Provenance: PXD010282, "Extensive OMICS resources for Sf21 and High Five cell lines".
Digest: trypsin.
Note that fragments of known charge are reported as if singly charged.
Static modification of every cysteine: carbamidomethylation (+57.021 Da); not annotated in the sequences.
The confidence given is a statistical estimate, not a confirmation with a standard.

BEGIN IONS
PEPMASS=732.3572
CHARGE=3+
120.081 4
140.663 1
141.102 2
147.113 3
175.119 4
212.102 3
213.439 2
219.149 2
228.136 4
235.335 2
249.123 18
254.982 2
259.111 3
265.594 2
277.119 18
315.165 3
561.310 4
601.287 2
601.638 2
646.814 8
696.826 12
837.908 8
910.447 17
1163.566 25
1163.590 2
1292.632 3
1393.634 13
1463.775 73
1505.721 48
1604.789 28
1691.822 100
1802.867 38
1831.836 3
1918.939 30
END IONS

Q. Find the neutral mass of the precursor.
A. Neutral mass = 3 × (m/z − 1.00728) = 2194.050 Da.

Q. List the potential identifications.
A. EFVQSVLNDSSELADETRR - 99%

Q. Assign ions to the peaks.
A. {"y15": 1691.822, "y13": 1505.721, "y16-NH3": 1802.867, "y17": 1918.939, "y14": 1604.789, "y10": 1163.566, "b2": 277.119, "a2": 249.123, "y16 2+": 910.447, "y12 2+": 696.826, "y15-NH3 2+": 837.908, "y4": 561.310, "immonium F": 120.081, "y1": 175.119, "int VQ": 228.136, "int VQS": 315.165, "b2-H2O": 259.111}

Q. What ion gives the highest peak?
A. The signal at m/z 1691.822 corresponds to y15, namely the last 15 residues (SVLNDSSELADETRR), charge 1+.

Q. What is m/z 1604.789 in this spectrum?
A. The peak at m/z 1604.789 belongs to y14, i.e. the last 14 residues (VLNDSSELADETRR), charge 1+.